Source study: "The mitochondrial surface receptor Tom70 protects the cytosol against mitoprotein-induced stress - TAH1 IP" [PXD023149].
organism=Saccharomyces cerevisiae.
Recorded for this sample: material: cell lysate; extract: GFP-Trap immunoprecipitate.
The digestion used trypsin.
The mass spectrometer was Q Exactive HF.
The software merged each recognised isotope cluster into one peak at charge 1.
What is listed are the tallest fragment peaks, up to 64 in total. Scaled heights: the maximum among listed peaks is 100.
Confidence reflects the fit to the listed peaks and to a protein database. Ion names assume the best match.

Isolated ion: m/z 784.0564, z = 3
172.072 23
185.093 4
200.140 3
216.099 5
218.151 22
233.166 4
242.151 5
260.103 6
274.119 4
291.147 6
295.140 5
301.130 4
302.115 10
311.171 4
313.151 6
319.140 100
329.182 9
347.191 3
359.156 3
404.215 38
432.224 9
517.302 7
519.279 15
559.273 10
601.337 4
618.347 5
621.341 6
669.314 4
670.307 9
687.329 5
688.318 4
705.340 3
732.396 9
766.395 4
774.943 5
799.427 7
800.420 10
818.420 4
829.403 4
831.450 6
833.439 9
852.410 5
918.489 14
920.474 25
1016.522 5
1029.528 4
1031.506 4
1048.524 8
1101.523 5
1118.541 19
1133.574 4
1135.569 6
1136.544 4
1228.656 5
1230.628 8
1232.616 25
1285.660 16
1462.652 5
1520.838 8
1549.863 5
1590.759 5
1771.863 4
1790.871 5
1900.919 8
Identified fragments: no assignments
Peptide: unknown
Observed mass: 2349.147 Da